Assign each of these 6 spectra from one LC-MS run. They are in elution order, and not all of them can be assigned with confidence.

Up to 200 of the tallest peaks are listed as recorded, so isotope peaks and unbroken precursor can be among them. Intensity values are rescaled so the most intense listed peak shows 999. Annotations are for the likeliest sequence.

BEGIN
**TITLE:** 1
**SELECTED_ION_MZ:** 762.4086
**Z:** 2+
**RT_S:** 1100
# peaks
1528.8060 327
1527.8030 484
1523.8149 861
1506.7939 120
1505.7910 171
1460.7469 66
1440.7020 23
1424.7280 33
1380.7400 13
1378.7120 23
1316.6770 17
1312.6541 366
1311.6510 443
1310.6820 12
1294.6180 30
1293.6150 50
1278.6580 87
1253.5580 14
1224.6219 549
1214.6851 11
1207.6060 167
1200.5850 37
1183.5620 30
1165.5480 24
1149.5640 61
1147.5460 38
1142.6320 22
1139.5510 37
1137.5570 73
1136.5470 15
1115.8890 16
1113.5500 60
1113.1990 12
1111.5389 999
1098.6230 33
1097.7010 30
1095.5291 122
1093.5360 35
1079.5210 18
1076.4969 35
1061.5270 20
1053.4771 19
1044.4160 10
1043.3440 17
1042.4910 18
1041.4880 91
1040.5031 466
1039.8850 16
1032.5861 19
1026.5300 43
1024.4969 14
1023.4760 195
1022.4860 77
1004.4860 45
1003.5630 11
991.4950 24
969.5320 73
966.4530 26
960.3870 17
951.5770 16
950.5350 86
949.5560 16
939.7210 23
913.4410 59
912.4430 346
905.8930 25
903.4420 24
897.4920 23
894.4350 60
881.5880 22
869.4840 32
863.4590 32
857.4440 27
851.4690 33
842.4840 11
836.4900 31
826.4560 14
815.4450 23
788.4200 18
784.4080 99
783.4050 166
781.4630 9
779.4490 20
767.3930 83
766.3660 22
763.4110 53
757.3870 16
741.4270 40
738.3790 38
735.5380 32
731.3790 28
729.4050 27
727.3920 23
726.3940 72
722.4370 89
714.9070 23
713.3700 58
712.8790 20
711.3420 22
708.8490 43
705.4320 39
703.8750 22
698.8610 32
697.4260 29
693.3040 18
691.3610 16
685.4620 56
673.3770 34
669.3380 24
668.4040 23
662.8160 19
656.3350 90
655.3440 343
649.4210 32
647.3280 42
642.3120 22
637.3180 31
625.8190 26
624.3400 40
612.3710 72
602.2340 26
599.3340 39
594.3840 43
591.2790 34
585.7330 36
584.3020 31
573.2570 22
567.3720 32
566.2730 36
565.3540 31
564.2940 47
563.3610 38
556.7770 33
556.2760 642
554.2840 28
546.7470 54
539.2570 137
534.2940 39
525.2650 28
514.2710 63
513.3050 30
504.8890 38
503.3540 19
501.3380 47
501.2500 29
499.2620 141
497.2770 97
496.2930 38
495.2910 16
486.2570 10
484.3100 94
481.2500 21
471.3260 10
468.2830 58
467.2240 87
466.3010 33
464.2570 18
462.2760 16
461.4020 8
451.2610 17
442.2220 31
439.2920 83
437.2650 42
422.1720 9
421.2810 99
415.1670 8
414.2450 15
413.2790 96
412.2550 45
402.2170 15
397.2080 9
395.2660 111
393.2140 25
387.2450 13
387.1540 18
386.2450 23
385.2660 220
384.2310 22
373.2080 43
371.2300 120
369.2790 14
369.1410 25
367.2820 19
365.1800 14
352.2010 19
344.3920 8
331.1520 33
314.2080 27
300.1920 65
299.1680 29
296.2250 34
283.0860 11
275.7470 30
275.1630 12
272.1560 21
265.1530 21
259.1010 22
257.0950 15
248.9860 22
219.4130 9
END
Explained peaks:
373.2080  y3 +PEK
442.2220  y4 +S(-h2o)
556.2760  y6 +GG
655.3440  y7 +V
783.4050  y8 +Q
912.4430  y9 +E
1040.5031  y10 +Q
1111.5389  y11 +A
1224.6219  y12 +L
1311.6510  y13 +S
656.3350  y13 2+
1424.7280  y14 +L
712.8790  y14 2+
300.1920  b3 +VLS
413.2790  b4 +L
484.3100  b5 +A
612.3710  b6 +Q
741.4270  b7 +E
869.4840  b8 +Q
481.2500  y5-H2O
539.2570  y6-NH3
637.3180  y7-H2O
766.3660  y8-NH3
894.4350  y9-H2O
1022.4860  y10-H2O
1023.4760  y10-NH3
1093.5360  y11-H2O
1207.6060  y12-NH3
647.3280  y13-H2O 2+
703.8750  y14-H2O 2+
395.2660  b4-H2O
466.3010  b5-H2O
851.4690  b8-H2O
950.5350  b9-H2O
1523.8149  precursor
314.2080  int. LSL
784.4080  y8 iso1
913.4410  y9 iso1
1312.6541  y13 iso1
Best candidate: VLSLAQEQVGGS(-h2o)PEK
How sure: probable
Lower-ranked matches: none close
Calculated mass: 1522.7991 Da
Matched intensity: 52%
Observed mass: 1522.803 Da

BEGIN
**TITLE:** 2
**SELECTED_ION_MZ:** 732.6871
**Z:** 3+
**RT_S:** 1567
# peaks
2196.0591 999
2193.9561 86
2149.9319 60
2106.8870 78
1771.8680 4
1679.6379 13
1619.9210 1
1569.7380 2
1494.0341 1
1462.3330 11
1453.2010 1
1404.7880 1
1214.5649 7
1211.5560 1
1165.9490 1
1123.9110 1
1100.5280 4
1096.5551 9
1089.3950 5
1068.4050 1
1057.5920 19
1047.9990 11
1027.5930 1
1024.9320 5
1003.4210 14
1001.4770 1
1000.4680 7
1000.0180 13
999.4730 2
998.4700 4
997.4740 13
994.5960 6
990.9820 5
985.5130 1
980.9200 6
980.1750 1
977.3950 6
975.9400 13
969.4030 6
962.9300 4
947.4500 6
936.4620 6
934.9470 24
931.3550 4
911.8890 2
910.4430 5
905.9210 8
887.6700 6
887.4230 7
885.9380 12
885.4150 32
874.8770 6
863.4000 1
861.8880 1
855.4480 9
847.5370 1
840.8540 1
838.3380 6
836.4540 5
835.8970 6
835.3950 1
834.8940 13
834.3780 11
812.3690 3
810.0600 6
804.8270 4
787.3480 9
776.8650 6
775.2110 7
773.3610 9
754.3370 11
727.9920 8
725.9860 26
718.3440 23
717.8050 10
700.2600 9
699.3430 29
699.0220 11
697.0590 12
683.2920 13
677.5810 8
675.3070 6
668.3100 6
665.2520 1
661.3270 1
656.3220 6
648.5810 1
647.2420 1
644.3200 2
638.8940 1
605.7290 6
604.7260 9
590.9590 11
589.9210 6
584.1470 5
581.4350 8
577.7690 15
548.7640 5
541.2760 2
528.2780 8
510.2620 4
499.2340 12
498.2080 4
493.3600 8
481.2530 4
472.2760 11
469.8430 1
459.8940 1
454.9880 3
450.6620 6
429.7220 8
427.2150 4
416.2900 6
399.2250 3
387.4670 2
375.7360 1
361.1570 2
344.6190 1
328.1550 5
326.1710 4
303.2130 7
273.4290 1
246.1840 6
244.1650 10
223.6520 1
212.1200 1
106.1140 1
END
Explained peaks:
246.1840  y2 +VK
472.2760  y4 +PE
997.4740  y8
499.2340  y8 2+
548.7640  y9 2+ +V
1211.5560  y10 +D
834.8940  y14 2+
885.4150  y15 2+ +T
934.9470  y16 2+ +V
1047.9990  y18 2+ +PE
328.1550  b3 +TPE
427.2150  b4 +V
787.3480  b7 +TC(cam)V
985.5130  b9 +VV
1100.5280  b10 +D
975.9400  b17 2+
510.2620  b5-H2O
399.2250  a4
835.3950  y14 2+ iso1
998.4700  y8 iso1
999.4730  y8 iso2
Best candidate: TPEVTC(cam)VVVDVSH(cam)EDPEVK
How sure: outside chance
Lower-ranked matches: TPEVTC(cam)VVVDVSHED(cam)PEVK [outside chance]; TPEVTC(cam)VVVDVSHE(cam)DPEVK [outside chance]
Observed mass: 2195.039 Da

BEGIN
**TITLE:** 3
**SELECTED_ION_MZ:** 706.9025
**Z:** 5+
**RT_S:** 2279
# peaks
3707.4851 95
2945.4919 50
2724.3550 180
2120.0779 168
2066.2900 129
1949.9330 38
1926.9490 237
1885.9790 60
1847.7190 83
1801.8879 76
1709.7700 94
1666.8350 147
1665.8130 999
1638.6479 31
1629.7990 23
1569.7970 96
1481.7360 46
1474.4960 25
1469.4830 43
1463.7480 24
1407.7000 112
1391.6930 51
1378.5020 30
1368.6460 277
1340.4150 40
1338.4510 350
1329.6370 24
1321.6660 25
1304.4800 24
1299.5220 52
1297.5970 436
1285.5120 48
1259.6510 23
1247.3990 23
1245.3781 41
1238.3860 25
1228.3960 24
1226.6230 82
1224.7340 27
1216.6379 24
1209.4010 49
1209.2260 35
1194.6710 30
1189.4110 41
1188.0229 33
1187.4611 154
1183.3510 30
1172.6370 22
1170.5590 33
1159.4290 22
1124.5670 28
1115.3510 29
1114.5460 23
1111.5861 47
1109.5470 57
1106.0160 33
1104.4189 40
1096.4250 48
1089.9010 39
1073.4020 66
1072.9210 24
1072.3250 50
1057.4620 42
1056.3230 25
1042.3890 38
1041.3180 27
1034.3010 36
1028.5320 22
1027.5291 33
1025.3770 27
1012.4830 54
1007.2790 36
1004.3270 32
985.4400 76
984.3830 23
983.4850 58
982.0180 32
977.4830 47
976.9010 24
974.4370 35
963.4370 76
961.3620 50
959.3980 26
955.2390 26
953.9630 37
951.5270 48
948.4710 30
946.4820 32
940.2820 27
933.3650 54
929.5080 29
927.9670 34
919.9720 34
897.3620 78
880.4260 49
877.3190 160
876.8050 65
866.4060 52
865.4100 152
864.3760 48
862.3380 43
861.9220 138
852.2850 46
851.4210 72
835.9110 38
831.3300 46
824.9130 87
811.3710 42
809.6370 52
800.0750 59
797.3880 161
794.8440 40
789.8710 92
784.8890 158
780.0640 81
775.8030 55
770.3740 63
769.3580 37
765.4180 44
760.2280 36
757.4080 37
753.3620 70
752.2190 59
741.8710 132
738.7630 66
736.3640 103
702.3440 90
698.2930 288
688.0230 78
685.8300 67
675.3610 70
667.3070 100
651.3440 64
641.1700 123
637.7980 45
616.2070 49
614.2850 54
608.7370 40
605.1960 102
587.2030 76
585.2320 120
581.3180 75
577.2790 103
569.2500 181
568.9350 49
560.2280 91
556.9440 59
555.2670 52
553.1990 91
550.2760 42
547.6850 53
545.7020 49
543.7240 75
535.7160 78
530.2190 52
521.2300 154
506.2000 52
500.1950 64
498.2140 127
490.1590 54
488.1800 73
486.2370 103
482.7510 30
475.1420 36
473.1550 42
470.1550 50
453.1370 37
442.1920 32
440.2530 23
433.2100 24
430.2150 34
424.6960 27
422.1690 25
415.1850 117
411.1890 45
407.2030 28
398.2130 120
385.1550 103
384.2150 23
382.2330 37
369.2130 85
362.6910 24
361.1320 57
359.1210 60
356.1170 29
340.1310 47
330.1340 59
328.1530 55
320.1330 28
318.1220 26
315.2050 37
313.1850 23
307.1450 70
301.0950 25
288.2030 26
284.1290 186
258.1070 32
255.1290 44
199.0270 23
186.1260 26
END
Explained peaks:
307.1450  y2 +C(cam)K
521.2300  y4 +DV
736.3640  y6 +SK
865.4100  y7 +E
433.2100  y7 2+
482.7510  y8 2+ +V
1297.5970  y11 +ADF
1368.6460  y12 +A
1481.7360  y13 +L
784.8890  y14 2+ +S
1665.8130  y15 +P
688.0230  y19 3+
498.2140  b4
569.2500  b5 +A
698.2930  b6 +E
1469.4830  b12
876.8050  b15 2+ +PAD
933.3650  b16 2+ +L
1025.3770  b18 2+ +PS
424.6960  y7-NH3 2+
946.4820  y8-H2O
1463.7480  y13-H2O
824.9130  y15-NH3 2+
1847.7190  b16-H2O
1072.9210  b19-H2O 2+
258.1070  int. AAD
359.1210  int. NDE
369.2130  int. PSLA
440.2530  int. PSLAA
866.4060  y7 iso1
Best candidate: SHC(cam)IAEVENDEM(ox)PADLPSLAADFVESKDVC(cam)K plus a calcium ion in place of two protons (+37.947 Da), site not determined
How sure: outside chance
Lower-ranked matches: SHC(cam)IAEVENDEMP(ox)ADLPSLAADFVESKDVC(cam)K with a calcium ion in place of two protons (+37.947 Da) (unlocalised) [outside chance]
Observed mass: 3529.476 Da

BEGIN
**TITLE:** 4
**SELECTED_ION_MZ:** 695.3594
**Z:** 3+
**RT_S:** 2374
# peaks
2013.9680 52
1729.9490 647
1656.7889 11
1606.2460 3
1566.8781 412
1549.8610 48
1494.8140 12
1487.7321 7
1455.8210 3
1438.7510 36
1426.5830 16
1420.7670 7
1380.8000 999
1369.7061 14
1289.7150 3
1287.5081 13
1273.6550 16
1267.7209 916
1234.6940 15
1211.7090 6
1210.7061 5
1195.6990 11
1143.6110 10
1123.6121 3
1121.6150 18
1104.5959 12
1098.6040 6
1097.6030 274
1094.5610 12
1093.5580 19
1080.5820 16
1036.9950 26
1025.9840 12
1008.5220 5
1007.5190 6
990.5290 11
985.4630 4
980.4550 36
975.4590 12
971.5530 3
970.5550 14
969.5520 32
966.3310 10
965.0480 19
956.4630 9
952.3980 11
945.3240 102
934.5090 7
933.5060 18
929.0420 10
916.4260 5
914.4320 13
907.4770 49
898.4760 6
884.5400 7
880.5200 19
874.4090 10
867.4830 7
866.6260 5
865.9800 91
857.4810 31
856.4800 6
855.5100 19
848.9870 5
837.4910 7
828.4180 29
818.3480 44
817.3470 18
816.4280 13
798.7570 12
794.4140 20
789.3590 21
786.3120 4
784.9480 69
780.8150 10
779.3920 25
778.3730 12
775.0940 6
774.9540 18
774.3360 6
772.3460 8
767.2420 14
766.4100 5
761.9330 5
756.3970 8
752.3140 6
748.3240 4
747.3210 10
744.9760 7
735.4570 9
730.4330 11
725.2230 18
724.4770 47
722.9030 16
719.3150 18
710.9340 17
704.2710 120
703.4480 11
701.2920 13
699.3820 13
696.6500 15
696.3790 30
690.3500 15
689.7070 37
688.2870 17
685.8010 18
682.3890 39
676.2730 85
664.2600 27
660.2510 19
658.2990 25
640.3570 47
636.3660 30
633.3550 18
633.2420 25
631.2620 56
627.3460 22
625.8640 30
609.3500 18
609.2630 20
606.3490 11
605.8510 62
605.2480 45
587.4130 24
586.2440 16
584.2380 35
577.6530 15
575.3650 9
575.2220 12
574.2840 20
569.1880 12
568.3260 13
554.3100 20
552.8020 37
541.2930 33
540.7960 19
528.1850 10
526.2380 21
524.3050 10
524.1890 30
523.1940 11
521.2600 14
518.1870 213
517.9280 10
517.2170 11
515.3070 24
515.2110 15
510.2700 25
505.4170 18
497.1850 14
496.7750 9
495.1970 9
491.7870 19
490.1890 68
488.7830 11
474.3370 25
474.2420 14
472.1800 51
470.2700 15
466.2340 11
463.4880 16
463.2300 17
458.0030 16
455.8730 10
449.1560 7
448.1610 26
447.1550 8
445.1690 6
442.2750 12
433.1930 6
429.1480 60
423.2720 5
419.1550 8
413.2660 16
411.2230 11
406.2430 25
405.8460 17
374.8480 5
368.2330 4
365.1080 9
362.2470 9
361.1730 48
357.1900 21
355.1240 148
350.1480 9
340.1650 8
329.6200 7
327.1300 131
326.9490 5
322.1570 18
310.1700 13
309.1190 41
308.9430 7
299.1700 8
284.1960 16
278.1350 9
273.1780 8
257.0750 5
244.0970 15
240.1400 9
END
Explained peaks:
474.3370  y4
587.4130  y5 +L
724.4770  y6 +H
855.5100  y7 +M
969.5520  y8 +N
1097.6030  y9 +Q
1210.7061  y10 +L
605.8510  y10 2+
1267.7209  y11 +G
1380.8000  y12 +L
1566.8781  y13 +W
1729.9490  y14 +Y
244.0970  b3 +ADG
355.1240  b4 +E(-h2o)
518.1870  b5 +Y
704.2710  b6 +W
817.3470  b7 +L
837.4910  y7-H2O
1080.5820  y9-NH3
540.7960  y9-NH3 2+
682.3890  y12-NH3 2+
1549.8610  y13-NH3
856.4800  y14-H2O 2+
327.1300  a4
490.1890  a5
676.2730  a6
789.3590  a7
284.1960  int. LGL
299.1700  int. GLQ
322.1570  int. YW-CO
350.1480  int. YW
357.1900  int. WLG
463.2300  int. YWL
606.3490  y10 2+ iso1
970.5550  y8 iso1
971.5530  y8 iso2
1098.6040  y9 iso1
1211.7090  y10 iso1
Best candidate: ADGE(-h2o)YWLGLQNMHLLTLK
How sure: uncertain
Lower-ranked matches: AD(-h2o)GEYWLGLQNMHLLTLK [outside chance]
Observed mass: 2083.056 Da

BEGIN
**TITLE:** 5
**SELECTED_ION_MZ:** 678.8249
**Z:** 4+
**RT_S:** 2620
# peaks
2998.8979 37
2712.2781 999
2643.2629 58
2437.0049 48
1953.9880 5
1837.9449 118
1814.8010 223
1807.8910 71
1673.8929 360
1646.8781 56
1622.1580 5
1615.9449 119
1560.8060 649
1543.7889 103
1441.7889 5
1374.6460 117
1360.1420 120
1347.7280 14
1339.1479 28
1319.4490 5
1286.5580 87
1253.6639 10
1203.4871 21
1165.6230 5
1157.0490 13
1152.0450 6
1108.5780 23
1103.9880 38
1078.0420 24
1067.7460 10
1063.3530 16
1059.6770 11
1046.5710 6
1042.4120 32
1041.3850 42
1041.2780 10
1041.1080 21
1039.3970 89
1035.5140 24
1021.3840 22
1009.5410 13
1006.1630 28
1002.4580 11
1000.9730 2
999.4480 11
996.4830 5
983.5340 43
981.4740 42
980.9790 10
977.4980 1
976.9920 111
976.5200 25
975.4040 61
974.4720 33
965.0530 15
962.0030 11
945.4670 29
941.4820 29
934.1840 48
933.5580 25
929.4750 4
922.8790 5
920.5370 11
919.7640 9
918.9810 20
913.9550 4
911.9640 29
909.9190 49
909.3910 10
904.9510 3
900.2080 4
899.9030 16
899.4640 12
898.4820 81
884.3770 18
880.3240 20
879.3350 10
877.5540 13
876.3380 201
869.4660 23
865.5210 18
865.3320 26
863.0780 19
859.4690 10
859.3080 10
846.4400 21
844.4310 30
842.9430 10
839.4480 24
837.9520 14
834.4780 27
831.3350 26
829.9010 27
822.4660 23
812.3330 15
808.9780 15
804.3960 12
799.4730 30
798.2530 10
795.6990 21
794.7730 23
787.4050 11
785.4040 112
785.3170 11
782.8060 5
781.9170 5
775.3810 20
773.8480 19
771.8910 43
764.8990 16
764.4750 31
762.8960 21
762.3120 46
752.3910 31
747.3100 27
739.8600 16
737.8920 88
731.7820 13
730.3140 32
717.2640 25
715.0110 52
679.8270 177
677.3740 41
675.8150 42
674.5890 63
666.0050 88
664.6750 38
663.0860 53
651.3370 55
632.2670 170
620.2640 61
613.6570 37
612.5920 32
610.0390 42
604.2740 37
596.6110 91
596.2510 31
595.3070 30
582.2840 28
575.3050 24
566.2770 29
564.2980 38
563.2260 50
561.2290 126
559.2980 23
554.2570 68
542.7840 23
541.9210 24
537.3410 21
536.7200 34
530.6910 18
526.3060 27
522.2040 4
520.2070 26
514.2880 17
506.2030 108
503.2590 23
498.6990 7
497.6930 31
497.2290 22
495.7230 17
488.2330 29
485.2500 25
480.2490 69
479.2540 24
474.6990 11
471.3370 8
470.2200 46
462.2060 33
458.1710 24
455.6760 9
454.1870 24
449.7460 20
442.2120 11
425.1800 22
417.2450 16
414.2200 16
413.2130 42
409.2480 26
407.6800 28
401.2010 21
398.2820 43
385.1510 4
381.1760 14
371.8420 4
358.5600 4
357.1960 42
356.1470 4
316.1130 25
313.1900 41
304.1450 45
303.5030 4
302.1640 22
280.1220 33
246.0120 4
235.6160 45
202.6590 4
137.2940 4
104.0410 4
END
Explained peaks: no ion series assigned
Best candidate: no peptide assigned
Observed mass: 2711.270 Da

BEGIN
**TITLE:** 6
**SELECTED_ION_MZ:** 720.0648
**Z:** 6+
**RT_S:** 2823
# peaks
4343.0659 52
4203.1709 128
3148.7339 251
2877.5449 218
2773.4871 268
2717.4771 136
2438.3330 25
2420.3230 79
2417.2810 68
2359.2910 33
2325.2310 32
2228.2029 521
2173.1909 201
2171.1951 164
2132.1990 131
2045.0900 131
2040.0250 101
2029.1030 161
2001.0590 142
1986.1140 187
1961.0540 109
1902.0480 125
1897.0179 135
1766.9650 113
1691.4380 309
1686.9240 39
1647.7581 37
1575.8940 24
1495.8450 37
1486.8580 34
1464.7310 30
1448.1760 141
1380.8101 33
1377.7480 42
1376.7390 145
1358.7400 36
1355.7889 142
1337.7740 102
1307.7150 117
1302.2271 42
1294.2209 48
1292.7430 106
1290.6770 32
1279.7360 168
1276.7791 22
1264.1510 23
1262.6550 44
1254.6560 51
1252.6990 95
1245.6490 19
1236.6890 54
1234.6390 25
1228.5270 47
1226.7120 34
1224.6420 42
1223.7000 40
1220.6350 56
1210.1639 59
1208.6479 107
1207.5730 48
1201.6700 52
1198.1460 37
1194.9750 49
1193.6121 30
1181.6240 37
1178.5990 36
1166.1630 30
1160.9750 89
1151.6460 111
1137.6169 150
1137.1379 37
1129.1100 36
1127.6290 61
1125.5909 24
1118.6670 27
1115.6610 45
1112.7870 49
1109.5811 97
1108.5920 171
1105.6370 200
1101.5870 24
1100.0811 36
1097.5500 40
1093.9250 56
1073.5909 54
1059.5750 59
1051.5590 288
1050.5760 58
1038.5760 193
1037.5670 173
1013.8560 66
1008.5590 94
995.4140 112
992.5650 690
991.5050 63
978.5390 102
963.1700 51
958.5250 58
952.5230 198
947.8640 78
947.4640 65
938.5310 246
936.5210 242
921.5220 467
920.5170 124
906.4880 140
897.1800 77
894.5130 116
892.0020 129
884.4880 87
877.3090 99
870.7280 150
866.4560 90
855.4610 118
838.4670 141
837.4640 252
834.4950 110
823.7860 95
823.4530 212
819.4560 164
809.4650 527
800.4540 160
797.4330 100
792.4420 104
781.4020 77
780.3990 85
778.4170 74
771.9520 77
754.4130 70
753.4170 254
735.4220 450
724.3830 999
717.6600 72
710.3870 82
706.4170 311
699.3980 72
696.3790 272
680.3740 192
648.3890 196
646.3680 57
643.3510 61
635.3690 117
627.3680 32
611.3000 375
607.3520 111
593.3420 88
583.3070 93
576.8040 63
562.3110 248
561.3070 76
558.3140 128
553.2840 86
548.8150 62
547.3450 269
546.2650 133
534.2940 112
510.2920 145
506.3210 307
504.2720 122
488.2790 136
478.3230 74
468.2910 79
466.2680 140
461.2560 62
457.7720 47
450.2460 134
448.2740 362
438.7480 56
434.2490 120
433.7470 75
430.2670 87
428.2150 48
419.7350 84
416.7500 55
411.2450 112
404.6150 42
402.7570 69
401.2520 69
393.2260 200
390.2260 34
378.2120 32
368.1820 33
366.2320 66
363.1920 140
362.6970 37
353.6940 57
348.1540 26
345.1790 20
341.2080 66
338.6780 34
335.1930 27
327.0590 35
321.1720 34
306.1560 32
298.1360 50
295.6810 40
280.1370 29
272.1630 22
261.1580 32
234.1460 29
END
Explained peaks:
234.1460  y2 +SK
335.1930  y3 +T
448.2740  y4 +L
547.3450  y5 +V
648.3890  y6 +T
735.4220  y7 +S
834.4950  y8 +V
921.5220  y9 +S
461.2560  y9 2+
992.5650  y10 +A
1105.6370  y11 +L
1252.6990  y12 +F
1380.8101  y13 +K
1495.8450  y14 +D
1766.9650  y17 +ASL
952.5230  y18 2+ +H
2171.1951  y21 +PAV
1210.1639  y23 2+ +FT
1358.7400  y26 2+ +PAE
1008.5590  y28 3+ +H(cam)L
2045.0900  y38 2+
611.3000  b5
306.1560  b5 2+
724.3830  b6 +L
362.6970  b6 2+
837.4640  b7 +L
936.5210  b8 +V
1037.5670  b9 +T
1292.7430  b12 +LAA
800.4540  b14 2+ +H(cam)L
884.4880  b16 2+ +PA
1897.0179  b17 +E
1108.5920  b30 3+
430.2670  y4-H2O
488.2790  y10-NH3 2+
1986.1140  y19-NH3
1127.6290  y22-H2O 2+
1201.6700  y23-NH3 2+
353.6940  b6-H2O 2+
819.4560  b7-H2O
510.2920  b9-H2O 2+
696.3790  a6
809.4650  a7
298.1360  int. PAE
348.1540  int. AEF
450.2460  int. LAAH(cam)
838.4670  b7 iso1
1038.5760  b9 iso1
Best candidate: LLSHC(cam)LLVTLAAH(cam)LPAEFTPAVHASLDKFLASVSTVLTSK
How sure: uncertain
Lower-ranked matches: LLSHC(cam)LLVTLAAHLPAEFTPAVH(cam)ASLDKFLASVSTVLTSK [outside chance]
Observed mass: 4314.345 Da

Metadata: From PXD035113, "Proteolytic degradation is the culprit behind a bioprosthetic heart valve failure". Taxon: Homo sapiens. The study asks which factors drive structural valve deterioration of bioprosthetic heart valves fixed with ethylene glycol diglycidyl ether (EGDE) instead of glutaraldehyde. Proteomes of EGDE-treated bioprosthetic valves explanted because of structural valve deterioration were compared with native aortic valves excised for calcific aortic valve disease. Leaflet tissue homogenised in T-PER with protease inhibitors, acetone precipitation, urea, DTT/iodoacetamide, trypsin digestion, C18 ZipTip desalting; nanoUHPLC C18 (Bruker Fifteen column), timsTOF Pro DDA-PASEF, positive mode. The enzyme used for digestion was trypsin.